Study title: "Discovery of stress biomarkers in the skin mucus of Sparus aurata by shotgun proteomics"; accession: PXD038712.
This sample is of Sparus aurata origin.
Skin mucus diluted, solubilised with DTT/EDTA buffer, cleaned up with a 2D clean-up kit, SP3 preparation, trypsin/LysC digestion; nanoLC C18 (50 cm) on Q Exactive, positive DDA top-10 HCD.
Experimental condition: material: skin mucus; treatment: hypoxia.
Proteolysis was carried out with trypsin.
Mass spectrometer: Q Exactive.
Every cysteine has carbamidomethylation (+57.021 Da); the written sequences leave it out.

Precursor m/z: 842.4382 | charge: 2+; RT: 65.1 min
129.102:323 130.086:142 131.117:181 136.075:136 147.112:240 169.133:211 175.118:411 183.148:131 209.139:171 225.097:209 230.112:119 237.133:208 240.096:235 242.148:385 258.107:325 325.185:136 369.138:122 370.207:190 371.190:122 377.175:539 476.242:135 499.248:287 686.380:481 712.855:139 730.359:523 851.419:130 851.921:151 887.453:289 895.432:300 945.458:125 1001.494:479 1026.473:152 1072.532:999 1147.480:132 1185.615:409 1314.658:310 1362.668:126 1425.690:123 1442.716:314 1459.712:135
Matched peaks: 175.118 [y1], 377.175 [y3], 476.242 [y4], 686.380 [y6], 887.453 [y8], 1001.494 [y9], 1072.532 [y10], 1185.615 [y11], 1314.658 [y12], 1442.716 [y13], 242.148 [b2], 370.207 [b3], 499.248 [b4], 1425.690 [y13-NH3], 712.855 [y13-H2O++], 230.112 [int(QE-CO)], 240.096 [int(QE-H2O)], 258.107 [int(QE)], 325.185 [int(NPL)], 371.190 [int(QEI)]
Proposed sequence: IQQEIANSNPLVSDR
Confidence: confident
Modifications: none; Explained intensity: 63%; Bond coverage: 10 of 14; Taxon: Sparus aurata